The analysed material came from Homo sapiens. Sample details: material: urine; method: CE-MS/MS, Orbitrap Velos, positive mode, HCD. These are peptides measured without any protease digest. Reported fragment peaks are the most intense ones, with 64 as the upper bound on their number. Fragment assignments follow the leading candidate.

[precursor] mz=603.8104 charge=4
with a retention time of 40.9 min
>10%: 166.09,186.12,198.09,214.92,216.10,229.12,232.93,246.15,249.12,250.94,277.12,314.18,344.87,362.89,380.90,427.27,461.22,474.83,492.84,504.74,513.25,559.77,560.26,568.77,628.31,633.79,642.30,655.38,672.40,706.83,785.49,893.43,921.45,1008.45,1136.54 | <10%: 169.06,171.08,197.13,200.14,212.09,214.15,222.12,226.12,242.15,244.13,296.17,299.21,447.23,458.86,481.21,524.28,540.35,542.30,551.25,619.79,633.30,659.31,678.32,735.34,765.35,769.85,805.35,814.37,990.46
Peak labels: y2 +NL (246.15), y6 (672.40), y7 +L (785.49), b2 +KD (244.13), b3(2+) +S (166.09), b6 +GRD (659.31), b8 +YV (921.45), b8(2+) (461.22), b9(2+) +S (504.74), b10 +Q (1136.54), b10(2+) (568.77), b11(2+) +F (642.30), b12(2+) +E (706.83), b13(2+) +G (735.34), b15(2+) +SA (814.37), y2-NH3 (229.12), y6-NH3 (655.38), b2-H2O (226.12), b7-NH3 (805.35), b9-H2O (990.46), b10-H2O(2+) (559.77), b10-NH3(2+) (560.26), b11-H2O(2+) (633.30), b11-NH3(2+) (633.79), b14-H2O(2+) (769.85), GSA-H2O internal (198.09), GSA internal (216.10), ALG internal (242.15), LGK internal (299.21), GKQ internal (314.18), LGKQ internal (427.27)
Sequences that fit:
1. KDSGRDYVSQFEGSALGKQLNL [99%]
Modifications: none
Calculated monoisotopic mass: 2411.2081 Da
Precursor error: +1.8 ppm
Cleavages seen: 12 of 21
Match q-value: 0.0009
Source protein: Apolipoprotein A-I (APOA1, P02647)
Neutral mass: 2411.212 Da
Order not shown by the fragments: K1-D2, G4-D6, Y7-V8, S14-A15, G17-L20, N21-L22